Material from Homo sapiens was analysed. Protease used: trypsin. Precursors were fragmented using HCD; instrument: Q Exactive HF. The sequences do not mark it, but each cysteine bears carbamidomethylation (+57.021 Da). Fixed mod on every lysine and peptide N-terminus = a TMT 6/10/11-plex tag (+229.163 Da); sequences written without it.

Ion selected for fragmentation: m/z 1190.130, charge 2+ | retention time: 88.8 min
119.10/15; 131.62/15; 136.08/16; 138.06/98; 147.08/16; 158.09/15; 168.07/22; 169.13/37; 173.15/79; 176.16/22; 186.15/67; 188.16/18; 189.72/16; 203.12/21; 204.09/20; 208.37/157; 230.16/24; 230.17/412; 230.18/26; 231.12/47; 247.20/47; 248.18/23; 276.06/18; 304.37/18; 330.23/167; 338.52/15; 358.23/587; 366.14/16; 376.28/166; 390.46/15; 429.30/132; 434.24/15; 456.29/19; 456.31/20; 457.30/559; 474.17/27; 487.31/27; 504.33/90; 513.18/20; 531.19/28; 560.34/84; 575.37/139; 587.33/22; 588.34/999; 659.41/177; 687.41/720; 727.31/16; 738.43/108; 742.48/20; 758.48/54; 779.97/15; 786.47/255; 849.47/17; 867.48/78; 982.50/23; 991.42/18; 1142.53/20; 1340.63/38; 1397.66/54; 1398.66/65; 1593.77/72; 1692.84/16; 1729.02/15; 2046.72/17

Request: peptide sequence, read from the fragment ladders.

Given a precursor m/z of 1190.130 and a charge of 2+, the neutral mass equals 2378.245 Da.

Series: y; read from: C-terminus; start: water plus a proton (19.018):
y1 376.28: +357.26 = K(+229.16)
y2 504.33: +128.05 = Q
y3 575.37: +71.04 = A
y4 738.43: +163.06 = Y
y5 867.48: +129.05 = E
y6 982.50: +115.02 = D
y7 1142.53: +160.03 = C(+57.02)
y9 1340.63: +198.10 = perhaps P + T (order unknown)
y10 1397.66: +57.03 = G
y12 1593.77: +196.11 = perhaps P + V (order unknown)
y13 1692.84: +99.07 = V
MH+ exceeds the last y ion by 686.41, corresponding to an unassigned stretch

b series, read from the N-terminus, beginning at a proton (1.007):
b1 358.23: +357.22 = Q with the terminal +229.16
b2 457.30: +99.07 = V
b3 588.34: +131.04 = M
b4 687.41: +99.07 = V
b5 786.47: +99.06 = V

From these steps alone: QVMVV[gap 196.11]G[gap 198.10]CDEYAQK.

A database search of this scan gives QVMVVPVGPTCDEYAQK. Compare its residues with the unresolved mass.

196.11 Da is PV, whose residues add up to 196.121.
198.10 Da is PT, whose residues add up to 198.100.
Peptide mass: 2378.238 Da (calculated).

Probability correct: 0.99
Fragment annotation:
  136.08 imm(Y)
  203.12 int. VM-CO
  230.17 whole tag
  231.12 int. VM
  276.06 int. CD
  330.23 a1
  358.23 b1
  376.28 y1
  429.30 a2
  457.30 b2
  474.17 int. PTCD
  487.31 y2-NH3
  504.33 y2
  560.34 a3
  575.37 y3
  588.34 b3
  659.41 a4
  687.41 b4
  738.43 y4
  758.48 a5
  786.47 b5
  849.47 y5-H2O
  867.48 y5
  982.50 y6
  1142.53 y7
  1340.63 y9
  1397.66 y10
  1398.66 y10 13C
  1593.77 y12
  1692.84 y13